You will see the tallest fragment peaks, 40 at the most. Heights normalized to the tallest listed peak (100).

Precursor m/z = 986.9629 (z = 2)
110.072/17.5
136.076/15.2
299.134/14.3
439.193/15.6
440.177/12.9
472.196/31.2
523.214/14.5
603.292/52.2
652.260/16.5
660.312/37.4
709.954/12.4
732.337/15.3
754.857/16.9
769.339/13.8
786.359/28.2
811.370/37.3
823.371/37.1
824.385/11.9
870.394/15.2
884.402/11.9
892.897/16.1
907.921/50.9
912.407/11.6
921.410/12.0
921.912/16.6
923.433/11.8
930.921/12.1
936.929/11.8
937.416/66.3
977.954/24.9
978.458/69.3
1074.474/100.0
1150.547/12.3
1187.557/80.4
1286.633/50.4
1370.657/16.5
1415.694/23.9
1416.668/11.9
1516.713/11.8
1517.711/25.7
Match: TGPSNTEVIHNYGHGGYGL
Probability correct: 99%
Monoisotopic mass: 1971.9075 Da
Mass error: +1.9 ppm
Observed mass: 1971.911 Da
Residues whose order the peaks leave open: T1-G2, P3-N5, H14-G16
Interpreted peaks: 110.072 = H immonium, 136.076 = Y immonium, 299.134 = internal-PSN, 439.193 = b5-H2O, 440.177 = b5-NH3, 472.196 = internal-HNYG, 603.292 = y6, 660.312 = y7, 769.339 = b8-NH3, 786.359 = b8, 811.370 = b16++, 823.371 = y8, 884.402 = b17-NH3++, 892.897 = b17++, 907.921 = y17++, 912.407 = b18-H2O++, 921.410 = b18++, 921.912 = b18++ M+1, 937.416 = y9, 977.954 = precursor-H2O++, 978.458 = precursor-NH3++, 1074.474 = y10, 1150.547 = b11, 1187.557 = y11, 1286.633 = y12, 1370.657 = b13, 1415.694 = y13, 1516.713 = y14

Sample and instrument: The sample material stems from Homo sapiens. Fragmentation method: HCD.